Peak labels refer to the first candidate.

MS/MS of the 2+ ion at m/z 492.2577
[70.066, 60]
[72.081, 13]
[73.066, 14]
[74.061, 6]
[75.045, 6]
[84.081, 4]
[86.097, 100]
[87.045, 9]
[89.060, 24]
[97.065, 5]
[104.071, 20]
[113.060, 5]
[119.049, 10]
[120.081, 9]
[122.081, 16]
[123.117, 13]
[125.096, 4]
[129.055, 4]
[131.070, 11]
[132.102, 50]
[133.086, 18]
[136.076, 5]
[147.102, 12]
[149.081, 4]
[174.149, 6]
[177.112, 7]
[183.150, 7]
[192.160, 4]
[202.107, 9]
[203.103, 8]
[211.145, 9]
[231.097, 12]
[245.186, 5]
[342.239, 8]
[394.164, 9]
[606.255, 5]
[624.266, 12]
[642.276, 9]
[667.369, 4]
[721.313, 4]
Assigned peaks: 132.102 = y1, 245.186 = y2, 342.239 = y3, 231.097 = b2, 394.164 = b3, 642.276 = b5, 624.266 = b5-H2O, 721.313 = b6-H2O, 74.061 = a1, 203.103 = a2, 183.150 = internal-PL-CO, 211.145 = internal-PL, 70.066 = imm. P, 86.097 = imm. L/I, 120.081 = imm. F, 136.076 = imm. Y
Possible sequences:
1. TEYFTPLL (firm, 99%)
Formula: C48H70N8O14
Monoisotopic mass: 982.5011 Da
Precursor mass error: -0.3 ppm
Explained intensity: 58%
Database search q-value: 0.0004
Source protein: Kelch-like protein 11 (KLHL11, Q9NVR0)
Protein positions: 119-126
Taxon: Homo sapiens
Observed mass: 982.501 Da
Residues the ladder does not order: T1-E2, F4-T5

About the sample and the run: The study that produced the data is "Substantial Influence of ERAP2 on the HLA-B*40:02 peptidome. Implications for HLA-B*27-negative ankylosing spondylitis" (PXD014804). The sample originates from Homo sapiens. Experimental condition: strain: HMy2.C1R transfected with HLA-B*40:02; material: B lymphoblastoid cells; extract: HLA class I-bound peptides (W6/32 immunoaffinity, acid elution). Undigested sample; no protease applied. Setup: Q Exactive, HCD.